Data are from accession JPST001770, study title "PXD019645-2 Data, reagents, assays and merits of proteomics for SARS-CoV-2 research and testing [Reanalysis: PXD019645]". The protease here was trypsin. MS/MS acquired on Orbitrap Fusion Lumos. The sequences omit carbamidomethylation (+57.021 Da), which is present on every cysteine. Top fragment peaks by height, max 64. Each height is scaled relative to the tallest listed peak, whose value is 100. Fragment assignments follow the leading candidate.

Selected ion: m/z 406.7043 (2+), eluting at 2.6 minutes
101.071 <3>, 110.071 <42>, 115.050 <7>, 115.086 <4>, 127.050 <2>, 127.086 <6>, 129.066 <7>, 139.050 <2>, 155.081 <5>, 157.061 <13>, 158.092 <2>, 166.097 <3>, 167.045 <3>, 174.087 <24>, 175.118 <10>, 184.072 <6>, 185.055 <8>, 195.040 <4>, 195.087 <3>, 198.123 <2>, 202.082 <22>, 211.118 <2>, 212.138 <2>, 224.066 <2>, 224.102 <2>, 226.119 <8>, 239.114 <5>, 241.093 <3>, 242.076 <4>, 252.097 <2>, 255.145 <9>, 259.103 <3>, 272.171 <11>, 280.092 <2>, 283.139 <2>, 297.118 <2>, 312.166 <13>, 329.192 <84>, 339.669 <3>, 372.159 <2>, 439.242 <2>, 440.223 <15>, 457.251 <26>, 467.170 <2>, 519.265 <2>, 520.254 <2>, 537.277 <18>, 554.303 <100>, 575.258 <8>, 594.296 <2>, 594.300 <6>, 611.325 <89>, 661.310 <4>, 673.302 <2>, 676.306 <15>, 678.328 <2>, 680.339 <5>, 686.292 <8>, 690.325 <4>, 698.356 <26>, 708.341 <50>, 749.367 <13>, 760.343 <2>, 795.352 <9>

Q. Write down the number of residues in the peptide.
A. Residue count: 8.

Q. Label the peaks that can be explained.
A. y1 +R 175.118, y2 +P 272.171, y3 +G 329.192, y4 +Q 457.251, y5 +P 554.303, y6 +G 611.325, y7 +S 698.356, b2 +NS 202.082, b3 +G 259.103, y1-NH3 158.092, y2-NH3 255.145, y3-NH3 312.166, y4-H2O 439.242, y4-NH3 440.223, y5-NH3 537.277, y6-NH3 594.300, y7-H2O 680.339, b2-H2O 184.072, b2-NH3 185.055, b3-H2O 241.093, b3-NH3 242.076, a2 174.087, internal GP-CO 127.086, internal GP 155.081, internal PQ-CO 198.123, internal PQ 226.119, internal GPQ 283.139, imm. Q 101.071

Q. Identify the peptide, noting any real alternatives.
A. NSGPQGPR
Chance of being right: 0.99
Competing matches: -

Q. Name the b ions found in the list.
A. b2 and b3.